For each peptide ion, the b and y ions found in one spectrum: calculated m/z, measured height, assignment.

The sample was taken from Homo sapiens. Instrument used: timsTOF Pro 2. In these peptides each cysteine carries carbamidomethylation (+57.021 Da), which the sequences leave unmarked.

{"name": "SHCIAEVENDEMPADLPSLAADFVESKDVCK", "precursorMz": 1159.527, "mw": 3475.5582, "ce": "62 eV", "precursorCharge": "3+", "m_z": [1284.5161,1297.6093,1368.6464,1390.1437,1415.5566], "intensity": [41.0,54.2,12.0,42.2,100.0], "ann": ["b11","y11","y12","y25²⁺","b12"]}

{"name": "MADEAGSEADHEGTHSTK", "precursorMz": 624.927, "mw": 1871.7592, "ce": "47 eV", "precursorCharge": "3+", "m_z": [606.2680,630.3206,678.2947,759.3632,791.2876,813.3102,835.8481,871.3666,896.4221,977.3517,1011.4490,1082.4861,1211.5287,1298.5608,1300.4746,1355.5822,1426.6194,1555.6619], "intensity": [54.2,52.8,38.2,38.9,67.4,7.6,100.0,25.0,79.9,15.3,76.4,32.6,49.3,17.4,41.7,6.9,26.4,16.7], "ann": ["y11²⁺","y6","y13²⁺","y7","b8","b16²⁺","y16²⁺","y17²⁺","y8","b10","y9","y10","y11","y12","b13","y13","y14","y15"]}

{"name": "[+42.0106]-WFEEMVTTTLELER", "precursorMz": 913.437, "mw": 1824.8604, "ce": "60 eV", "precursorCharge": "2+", "m_z": [659.3723,760.4199,861.4677,962.5153,1061.5837,1522.7134], "intensity": [100.0,50.0,26.7,53.3,92.2,10.0], "ann": ["y5","y6","y7","y8","y9","b12"]}

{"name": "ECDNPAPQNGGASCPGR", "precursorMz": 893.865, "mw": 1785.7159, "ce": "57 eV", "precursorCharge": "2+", "m_z": [232.1404,576.2559,647.2930,687.2403,704.3145,761.3359,875.3788,912.3516,1003.4374,1026.3945,1083.4160,1100.4901,1171.5272,1268.5801,1382.6229,1497.6499], "intensity": [4.1,14.5,26.4,18.6,17.8,16.9,40.5,4.1,28.9,12.4,3.7,100.0,30.2,39.3,24.4,19.0], "ann": ["y2","y5","y6","b6","y7","y8","y9","b8","y10","b9","b10","y11","y12","y13","y14","y15"]}

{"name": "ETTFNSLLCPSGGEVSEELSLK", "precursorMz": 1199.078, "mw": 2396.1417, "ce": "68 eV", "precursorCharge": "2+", "m_z": [332.1452,347.2289,479.2137,589.3555,593.2566,680.2886,718.3981,793.3727,805.4302,904.4986,906.4567,1033.5411,1066.4874,1090.5626,1147.5841,1234.6161,1331.6689,1491.6996,1604.7836,1717.8677,1804.8997], "intensity": [64.0,21.0,43.0,32.0,58.0,64.0,84.0,65.0,100.0,60.0,48.0,9.0,41.0,31.0,47.0,53.0,55.0,11.0,18.0,55.0,67.0], "ann": ["b3","y3","b4","y5","b5","b6","y6","b7","y7","y8","b8","y9","b9","y10","y11","y12","y13","y14","y15","y16","y17"]}

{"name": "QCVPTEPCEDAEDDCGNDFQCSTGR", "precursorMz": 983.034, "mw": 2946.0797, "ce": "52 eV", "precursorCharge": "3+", "m_z": [388.1649,485.2177,580.2508,586.2654,708.3093,715.3080,812.3607,855.3777,866.3203,970.4047,972.3914,988.3551,1068.3704,1084.4476,1101.4340,1116.8967,1141.4691,1181.4181,1216.4609,1280.4683,1287.4980,1301.4998,1416.5267,1416.5406,1531.5536,1531.5675,1660.5962,1731.6333,1846.6603], "intensity": [29.1,32.4,34.2,13.0,14.4,19.1,16.9,34.5,18.3,60.1,27.3,16.2,24.5,32.7,16.2,100.0,46.4,3.6,23.4,3.6,19.1,19.8,3.2,17.3,4.0,14.7,19.1,18.0,14.0], "ann": ["b3","b4","y5","b5","y6","b6","b7","y7","y15²⁺","y8","b8","y17²⁺","y18²⁺","y9","b9","y19²⁺","y10","y20²⁺","b10","y22²⁺","b11","y11","y12","b12","y13","b13","y14","y15","y16"]}

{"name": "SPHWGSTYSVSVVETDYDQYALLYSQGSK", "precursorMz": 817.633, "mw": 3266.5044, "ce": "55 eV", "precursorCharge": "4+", "m_z": [1083.5155,1257.6473,1288.5957,1372.6743,1381.6346,1387.6641], "intensity": [87.2,40.7,69.8,59.3,100.0,14.0], "ann": ["y19²⁺","y11","b12","y12","b24²⁺","b13"]}

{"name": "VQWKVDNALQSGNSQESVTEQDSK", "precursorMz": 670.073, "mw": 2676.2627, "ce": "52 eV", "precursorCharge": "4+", "m_z": [234.1448,349.1718,414.2136,477.2303,542.3085,606.2729,641.3770,676.3022,707.3206,764.3812,806.3890,870.4468,893.4211,941.4839,1022.4637,1054.5680], "intensity": [79.7,100.0,29.1,49.4,17.7,14.3,33.8,23.2,37.5,32.1,40.9,24.0,22.4,8.9,28.3,16.9], "ann": ["y2","y3","b3","y4","b4","y5","b5","y12²⁺","y6","b14²⁺","y7","b7","y8","b8","y9","b9"]}

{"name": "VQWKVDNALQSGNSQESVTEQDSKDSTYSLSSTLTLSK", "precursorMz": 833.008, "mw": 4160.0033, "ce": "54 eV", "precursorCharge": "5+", "m_z": [347.2289,414.2136,435.7271,448.2766,561.3607,641.3770,662.4083,749.4404,756.4039,828.4105,836.4724,870.4468,941.4839,1036.5885,1054.5680,1096.0343,1182.6266,1199.6519,1326.6801,1502.7584], "intensity": [40.2,44.4,60.7,43.6,59.0,58.1,42.7,38.5,45.3,100.0,44.4,43.6,51.3,41.9,20.5,39.3,68.4,35.9,60.7,33.3], "ann": ["y3","b3","b7²⁺","y4","y5","b5","y6","y7","b6","b15²⁺","y8","b7","b8","y10","b9","y20²⁺","b10","y11","b12","y14"]}

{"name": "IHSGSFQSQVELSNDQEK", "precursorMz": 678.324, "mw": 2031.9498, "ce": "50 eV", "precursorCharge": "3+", "m_z": [251.1503,276.1554,315.1557,338.1823,395.2037,404.2140,482.2358,519.2409,629.3042,633.2839,720.3159,757.3628,815.3788,833.4000,844.3948,962.4425,972.4534,1061.5110,1071.5217,1200.5643,1276.6016], "intensity": [49.2,21.9,31.8,49.8,39.3,44.8,80.1,40.8,59.2,33.8,100.0,65.7,42.8,46.3,22.4,63.7,34.8,82.1,13.9,11.4,10.9], "ann": ["b2","y2","b6²⁺","b3","b4","y3","b5","y4","b6","y5","y6","b7","b15²⁺","y7","b8","y8","b9","y9","b10","b11","y11"]}

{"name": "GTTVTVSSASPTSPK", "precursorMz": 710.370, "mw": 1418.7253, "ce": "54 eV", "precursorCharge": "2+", "m_z": [432.2453,460.2402,529.2980,616.3301,687.3672,774.3992,861.4312,960.4996,1061.5474,1160.6157,1176.5742,1261.6635], "intensity": [26.3,32.8,35.8,34.1,18.8,26.6,100.0,67.2,66.6,20.5,20.8,13.0], "ann": ["y4","b5","y5","y6","y7","y8","y9","y10","y11","y12","b13","y13"]}

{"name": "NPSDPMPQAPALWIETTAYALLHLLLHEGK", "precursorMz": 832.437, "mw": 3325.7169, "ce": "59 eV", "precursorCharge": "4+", "m_z": [299.1350,333.1768,348.7056,414.1619,470.2358,511.2147,583.3198,622.3797,642.2552,696.4039,739.3079,789.9537,809.4880,840.4776,867.3665,938.4036,946.5469,961.5410,1059.6310,1106.4935,1172.7150,1219.5776,1243.7521,1406.8154,1477.8525,1497.7810,1578.9003,1679.9479,1808.9905], "intensity": [27.8,28.2,14.9,31.9,52.4,69.8,74.2,37.9,100.0,30.6,33.5,19.8,44.4,21.0,30.2,37.1,35.1,41.5,31.9,36.7,49.2,28.2,27.4,17.3,17.7,3.6,15.3,3.6,8.9], "ann": ["b3","y3","y6²⁺","b4","y4","b5","y5","y11²⁺","b6","y6","b7","y14²⁺","y7","y15²⁺","b8","b9","y8","y17²⁺","y9","b11","y10","b12","y11","y12","y13","b27²⁺","y14","y15","y16"]}